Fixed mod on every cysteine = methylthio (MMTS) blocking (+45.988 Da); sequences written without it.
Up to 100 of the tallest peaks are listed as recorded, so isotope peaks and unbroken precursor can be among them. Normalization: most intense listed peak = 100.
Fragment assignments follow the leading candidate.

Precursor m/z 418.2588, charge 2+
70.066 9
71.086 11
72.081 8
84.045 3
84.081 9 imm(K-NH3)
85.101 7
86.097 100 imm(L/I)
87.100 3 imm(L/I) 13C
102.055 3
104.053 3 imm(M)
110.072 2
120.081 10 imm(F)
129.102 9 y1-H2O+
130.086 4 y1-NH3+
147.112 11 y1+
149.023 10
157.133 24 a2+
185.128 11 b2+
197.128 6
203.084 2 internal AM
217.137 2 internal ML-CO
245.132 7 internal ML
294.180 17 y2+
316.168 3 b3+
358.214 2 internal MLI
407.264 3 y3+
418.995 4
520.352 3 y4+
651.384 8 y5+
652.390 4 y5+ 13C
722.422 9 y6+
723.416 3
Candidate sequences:
1) LAMLIFK - 0.99
Mods: none; Molecular formula: C41H70N8O8S; Calculated mass: 834.5037 Da; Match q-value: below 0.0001; Species: Saccharomyces cerevisiae; Neutral mass: 834.503 Da; Order not fixed by the main ion series: none

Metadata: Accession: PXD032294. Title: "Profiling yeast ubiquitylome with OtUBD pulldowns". Taxon: Saccharomyces cerevisiae. Recorded for this sample: material: whole cell lysate, affinity pulldown eluate; medium: YPD; time: mid-exponential phase. The protease here was trypsin. Acquired on Q Exactive.